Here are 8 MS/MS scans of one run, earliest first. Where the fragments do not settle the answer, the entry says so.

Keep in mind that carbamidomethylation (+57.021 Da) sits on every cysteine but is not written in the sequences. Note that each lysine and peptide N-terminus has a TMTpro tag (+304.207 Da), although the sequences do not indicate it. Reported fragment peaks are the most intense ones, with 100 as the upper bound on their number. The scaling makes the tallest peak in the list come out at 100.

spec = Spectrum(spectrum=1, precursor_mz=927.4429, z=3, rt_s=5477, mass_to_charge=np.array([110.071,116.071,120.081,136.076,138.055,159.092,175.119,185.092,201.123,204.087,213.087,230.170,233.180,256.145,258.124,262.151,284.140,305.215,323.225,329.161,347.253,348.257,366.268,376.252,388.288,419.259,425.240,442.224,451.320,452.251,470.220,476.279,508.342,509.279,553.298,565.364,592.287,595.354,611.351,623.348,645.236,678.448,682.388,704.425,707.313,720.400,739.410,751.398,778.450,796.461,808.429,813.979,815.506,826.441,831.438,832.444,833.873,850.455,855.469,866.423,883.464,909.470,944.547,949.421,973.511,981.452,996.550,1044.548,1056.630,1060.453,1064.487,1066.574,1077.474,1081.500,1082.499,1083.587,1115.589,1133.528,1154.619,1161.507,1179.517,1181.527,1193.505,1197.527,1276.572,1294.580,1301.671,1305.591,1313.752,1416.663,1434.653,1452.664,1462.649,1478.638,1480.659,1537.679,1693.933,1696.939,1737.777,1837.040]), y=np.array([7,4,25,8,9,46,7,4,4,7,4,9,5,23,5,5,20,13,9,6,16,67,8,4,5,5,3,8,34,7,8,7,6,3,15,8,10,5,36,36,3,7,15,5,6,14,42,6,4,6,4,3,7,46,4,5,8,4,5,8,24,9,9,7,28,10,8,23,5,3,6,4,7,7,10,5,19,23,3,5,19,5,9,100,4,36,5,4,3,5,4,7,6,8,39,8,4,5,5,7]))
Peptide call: GNFPYLSAFGDLDQNQDGCISR isolated at M+2
Probability correct: 98%
Annotated peaks:
120.081,F immonium
136.076,Y immonium
175.119,y1
262.151,y2
305.215,cleaved tag
476.279,b2
592.287,y5
595.354,a3
623.348,b3
707.313,y6
720.400,b4
855.469,a5
883.464,b5
949.421,y8
996.550,b6
1060.453,y9-NH3
1077.474,y9
1083.587,b7
1154.619,b8
1305.591,y11

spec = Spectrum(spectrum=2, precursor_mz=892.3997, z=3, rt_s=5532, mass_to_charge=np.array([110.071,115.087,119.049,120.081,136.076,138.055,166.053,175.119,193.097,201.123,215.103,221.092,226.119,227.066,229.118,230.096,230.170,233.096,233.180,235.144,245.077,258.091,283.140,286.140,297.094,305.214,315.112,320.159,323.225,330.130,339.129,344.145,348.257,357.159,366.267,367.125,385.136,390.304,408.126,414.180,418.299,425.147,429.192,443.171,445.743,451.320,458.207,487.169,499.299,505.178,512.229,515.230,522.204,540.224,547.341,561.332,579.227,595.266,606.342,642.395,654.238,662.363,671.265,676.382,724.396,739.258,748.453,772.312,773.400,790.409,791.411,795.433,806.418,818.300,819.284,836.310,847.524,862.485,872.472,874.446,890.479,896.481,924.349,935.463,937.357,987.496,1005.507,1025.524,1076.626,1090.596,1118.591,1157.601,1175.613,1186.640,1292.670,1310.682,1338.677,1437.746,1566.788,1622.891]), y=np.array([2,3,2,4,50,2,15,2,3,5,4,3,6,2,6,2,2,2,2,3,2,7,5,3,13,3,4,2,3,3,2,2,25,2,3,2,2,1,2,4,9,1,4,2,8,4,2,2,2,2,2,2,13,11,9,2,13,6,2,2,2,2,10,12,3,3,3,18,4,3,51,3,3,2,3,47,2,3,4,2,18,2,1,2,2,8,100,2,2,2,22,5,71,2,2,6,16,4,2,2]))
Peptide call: LEEDVDLGYVEDGTPCGPQMM(+15.99)
Probability correct: 98%
Annotated peaks:
136.076,Y immonium
166.053,y1
193.097,internal GY-CO
201.123,internal DL-CO
215.103,internal DV
221.092,internal GY
226.119,internal PQ
227.066,internal ED-H2O
229.118,internal DL
230.096,internal PC-CO
233.096,y2-CH4SO
245.077,internal ED
258.091,internal PC
283.140,internal GPQ
286.140,internal DLG
297.094,y2
305.214,cleaved tag
315.112,internal PCG
320.159,internal GYV
330.130,internal DVD
344.145,internal EDV
357.159,internal PQM
390.304,a1
408.126,y3-NH3
414.180,internal GPQM
418.299,b1
443.171,internal CGPQ
458.207,y4-CH4SO
505.178,y4-NH3
515.230,y5-CH4SO
522.204,y4
540.224,internal PCGPQ
547.341,b2
579.227,y5
671.265,internal PCGPQM
676.382,b3
739.258,y6
772.312,y7-CH4SO
773.400,b4-H2O
791.411,b4
819.284,y7-NH3
836.310,y7
862.485,a5
872.472,b5-H2O
890.479,b5
937.357,y8
987.496,b6-H2O
1005.507,b6
1090.596,a7
1118.591,b7
1157.601,b8-H2O
1175.613,b8
1310.682,a9
1338.677,b9
1437.746,b10
1566.788,b11

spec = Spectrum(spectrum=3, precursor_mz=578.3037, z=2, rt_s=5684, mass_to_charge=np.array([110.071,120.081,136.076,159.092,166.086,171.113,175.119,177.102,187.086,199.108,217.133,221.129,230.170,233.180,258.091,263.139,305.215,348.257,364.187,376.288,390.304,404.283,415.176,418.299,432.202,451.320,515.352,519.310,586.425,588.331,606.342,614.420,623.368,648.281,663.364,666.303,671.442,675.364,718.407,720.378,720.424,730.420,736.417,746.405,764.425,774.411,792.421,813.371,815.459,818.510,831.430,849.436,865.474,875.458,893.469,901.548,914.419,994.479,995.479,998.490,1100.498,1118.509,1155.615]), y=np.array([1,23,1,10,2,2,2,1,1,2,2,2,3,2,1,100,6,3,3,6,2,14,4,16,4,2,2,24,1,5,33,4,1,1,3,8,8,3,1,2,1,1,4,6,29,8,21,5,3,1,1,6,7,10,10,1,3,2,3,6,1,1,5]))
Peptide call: VDSWTPF
Probability correct: 99%
Annotated peaks:
120.081,F immonium
159.092,W immonium
166.086,y1
171.113,internal TP-CO
199.108,internal TP
263.139,y2
305.215,cleaved tag
364.187,y3
376.288,a1
404.283,b1
519.310,b2
588.331,b3-H2O
606.342,b3
764.425,a4
774.411,b4-H2O
792.421,b4
865.474,a5
875.458,b5-H2O
893.469,b5

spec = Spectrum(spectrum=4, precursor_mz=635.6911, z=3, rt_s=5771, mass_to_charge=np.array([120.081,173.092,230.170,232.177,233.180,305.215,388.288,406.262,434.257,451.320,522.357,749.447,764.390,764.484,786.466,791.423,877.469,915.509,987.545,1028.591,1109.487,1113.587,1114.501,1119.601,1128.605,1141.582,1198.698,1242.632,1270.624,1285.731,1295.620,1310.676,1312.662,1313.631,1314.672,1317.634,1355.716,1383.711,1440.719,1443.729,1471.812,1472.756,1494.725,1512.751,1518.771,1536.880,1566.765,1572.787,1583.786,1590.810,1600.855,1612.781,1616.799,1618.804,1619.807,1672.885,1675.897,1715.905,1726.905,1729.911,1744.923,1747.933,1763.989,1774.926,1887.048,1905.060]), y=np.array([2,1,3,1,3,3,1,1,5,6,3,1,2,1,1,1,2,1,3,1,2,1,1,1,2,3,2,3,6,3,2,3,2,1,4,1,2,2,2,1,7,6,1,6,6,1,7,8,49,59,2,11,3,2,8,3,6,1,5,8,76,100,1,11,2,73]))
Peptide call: EWSGLLEELAK + a sodium ion in place of a proton (+21.982 Da) (site open)
Probability correct: 40%
Annotated peaks:
305.215,cleaved tag
406.262,a1
434.257,b1
451.320,y1
522.357,y2
764.390,b4
786.466,y4
877.469,b5
915.509,y5
1028.591,y6
1119.601,b7
1198.698,y8
1242.632,a8
1270.624,b8
1285.731,y9
1355.716,a9
1383.711,b9
1471.812,y10
1905.060,precursor

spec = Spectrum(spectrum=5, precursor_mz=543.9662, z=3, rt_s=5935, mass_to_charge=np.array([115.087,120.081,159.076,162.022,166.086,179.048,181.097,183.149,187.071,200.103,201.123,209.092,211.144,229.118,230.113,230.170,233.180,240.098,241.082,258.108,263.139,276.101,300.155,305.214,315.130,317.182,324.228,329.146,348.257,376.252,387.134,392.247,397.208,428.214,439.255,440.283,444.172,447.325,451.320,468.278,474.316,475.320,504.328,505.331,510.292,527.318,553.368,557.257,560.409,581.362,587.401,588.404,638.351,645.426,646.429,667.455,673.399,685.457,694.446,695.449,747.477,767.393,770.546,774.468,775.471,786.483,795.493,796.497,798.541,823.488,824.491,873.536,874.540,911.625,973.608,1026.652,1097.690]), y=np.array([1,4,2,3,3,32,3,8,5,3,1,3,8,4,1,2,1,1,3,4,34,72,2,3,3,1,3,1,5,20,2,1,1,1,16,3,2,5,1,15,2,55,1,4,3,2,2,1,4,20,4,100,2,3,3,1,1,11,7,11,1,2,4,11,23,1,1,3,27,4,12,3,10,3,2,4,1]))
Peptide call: AVLPLLDAQEPC
Probability correct: 99%
Annotated peaks:
159.076,internal DA-CO
179.048,y1
183.149,internal LP-CO
187.071,internal DA
200.103,internal AQ
201.123,internal LD-CO
211.144,internal LP
229.118,internal LD
230.113,internal QE-CO
240.098,internal QE-H2O
258.108,internal QE
276.101,y2
300.155,internal LDA
305.214,cleaved tag
315.130,internal DAQ
324.228,internal LPL
329.146,internal AQE
348.257,a1
376.252,b1
387.134,y3-H2O
428.214,internal LDAQ
439.255,internal PLLD
444.172,internal DAQE
447.325,a2
475.320,b2
510.292,internal PLLDA
560.409,a3
588.404,b3
638.351,internal PLLDAQ
685.457,b4
770.546,a5
798.541,b5
911.625,b6
1026.652,b7
1097.690,b8

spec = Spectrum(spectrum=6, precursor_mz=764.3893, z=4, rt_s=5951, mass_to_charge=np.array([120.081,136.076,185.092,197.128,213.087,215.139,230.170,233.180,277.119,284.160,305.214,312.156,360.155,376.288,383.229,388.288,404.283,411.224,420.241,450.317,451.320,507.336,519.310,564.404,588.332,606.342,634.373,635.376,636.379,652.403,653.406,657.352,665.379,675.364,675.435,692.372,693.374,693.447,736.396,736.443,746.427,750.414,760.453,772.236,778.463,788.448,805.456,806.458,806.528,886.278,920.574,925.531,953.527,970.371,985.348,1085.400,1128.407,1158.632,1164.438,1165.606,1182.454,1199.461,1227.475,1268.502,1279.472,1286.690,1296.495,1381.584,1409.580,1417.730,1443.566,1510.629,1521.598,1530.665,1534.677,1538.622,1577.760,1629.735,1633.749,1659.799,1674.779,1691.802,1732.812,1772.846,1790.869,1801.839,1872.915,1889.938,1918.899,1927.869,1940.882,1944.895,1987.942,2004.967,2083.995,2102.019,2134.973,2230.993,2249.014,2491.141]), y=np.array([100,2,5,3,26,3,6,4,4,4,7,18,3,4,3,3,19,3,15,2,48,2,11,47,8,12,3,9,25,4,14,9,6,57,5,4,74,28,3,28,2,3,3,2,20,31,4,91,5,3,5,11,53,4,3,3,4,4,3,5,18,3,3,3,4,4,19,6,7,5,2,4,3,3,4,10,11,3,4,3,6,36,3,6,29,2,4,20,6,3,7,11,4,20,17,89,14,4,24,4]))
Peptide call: DVSSLFPDVVNCMQTDNLELK, carrying a sodium ion in place of a proton (+21.982 Da) at an undetermined site
Probability correct: 90%
Annotated peaks:
120.081,F immonium
185.092,internal PD-CO
213.087,internal PD
305.214,cleaved tag
312.156,internal PDV
360.155,internal FPD
411.224,internal PDVV
420.241,b1
451.320,y1
519.310,b2
564.404,y2
588.332,b3-H2O
606.342,b3
665.379,a4
675.364,b4-H2O
675.435,y3-H2O
693.374,b4
693.447,y3
778.463,a5
788.448,b5-H2O
806.458,b5
806.528,y4
920.574,y5
925.531,a6
953.527,b6
1158.632,y7
1165.606,b8
1286.690,y8
1417.730,y9
1577.760,y10
1674.779,y11-NH3
1691.802,y11
1772.846,y12-H2O
1790.869,y12
1872.915,y13-NH3
1889.938,y13
1987.942,y14-NH3
2004.967,y14
2083.995,y15-H2O
2102.019,y15
2134.973,b16
2230.993,b17-H2O
2249.014,b17
2491.141,b19

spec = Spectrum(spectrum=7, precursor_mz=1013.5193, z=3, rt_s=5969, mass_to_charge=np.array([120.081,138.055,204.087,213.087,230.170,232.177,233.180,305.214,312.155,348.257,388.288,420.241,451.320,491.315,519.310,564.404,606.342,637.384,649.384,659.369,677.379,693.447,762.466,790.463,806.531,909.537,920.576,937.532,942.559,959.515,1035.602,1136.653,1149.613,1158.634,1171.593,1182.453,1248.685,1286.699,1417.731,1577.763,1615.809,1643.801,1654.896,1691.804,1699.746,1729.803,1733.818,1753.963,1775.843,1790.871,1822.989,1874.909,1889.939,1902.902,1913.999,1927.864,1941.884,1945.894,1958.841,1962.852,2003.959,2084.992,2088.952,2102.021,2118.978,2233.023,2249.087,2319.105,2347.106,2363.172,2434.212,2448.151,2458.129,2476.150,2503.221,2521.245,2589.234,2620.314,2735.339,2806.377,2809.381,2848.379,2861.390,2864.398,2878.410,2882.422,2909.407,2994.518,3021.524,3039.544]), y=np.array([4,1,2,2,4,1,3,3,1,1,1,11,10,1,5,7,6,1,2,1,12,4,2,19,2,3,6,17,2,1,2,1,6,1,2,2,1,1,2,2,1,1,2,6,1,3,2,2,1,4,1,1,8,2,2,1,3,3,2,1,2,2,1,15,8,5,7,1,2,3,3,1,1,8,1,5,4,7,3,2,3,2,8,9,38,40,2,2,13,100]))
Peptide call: unassigned

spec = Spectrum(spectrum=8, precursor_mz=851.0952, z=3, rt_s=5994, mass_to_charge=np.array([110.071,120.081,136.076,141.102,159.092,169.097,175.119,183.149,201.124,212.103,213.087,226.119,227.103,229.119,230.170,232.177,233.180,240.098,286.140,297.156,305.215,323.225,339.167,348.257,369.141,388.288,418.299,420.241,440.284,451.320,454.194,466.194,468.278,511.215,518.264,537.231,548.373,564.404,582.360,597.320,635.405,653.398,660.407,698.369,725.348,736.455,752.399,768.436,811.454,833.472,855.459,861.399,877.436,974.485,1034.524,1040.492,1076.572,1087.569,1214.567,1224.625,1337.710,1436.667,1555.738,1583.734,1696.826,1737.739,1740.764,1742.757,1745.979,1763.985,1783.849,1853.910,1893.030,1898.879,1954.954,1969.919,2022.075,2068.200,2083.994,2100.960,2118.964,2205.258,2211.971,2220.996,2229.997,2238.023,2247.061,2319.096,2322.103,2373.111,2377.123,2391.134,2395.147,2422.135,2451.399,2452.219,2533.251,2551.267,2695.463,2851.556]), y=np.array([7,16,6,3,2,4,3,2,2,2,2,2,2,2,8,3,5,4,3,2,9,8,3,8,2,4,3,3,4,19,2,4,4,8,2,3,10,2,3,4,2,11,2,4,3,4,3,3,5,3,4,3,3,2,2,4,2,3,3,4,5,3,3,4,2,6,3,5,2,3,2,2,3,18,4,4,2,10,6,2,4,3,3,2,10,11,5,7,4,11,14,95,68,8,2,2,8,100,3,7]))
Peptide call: not identified

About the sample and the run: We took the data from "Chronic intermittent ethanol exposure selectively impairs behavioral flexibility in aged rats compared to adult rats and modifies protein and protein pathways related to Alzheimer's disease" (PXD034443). The origin of the sample is Rattus norvegicus. The sample: material: hippocampus; time: aged (70 weeks old at start); tmt mix: ethanol gavage and water gavage rats; fraction: 4. Enzymatic digestion was performed using trypsin. The measurements were made on Q Exactive HF.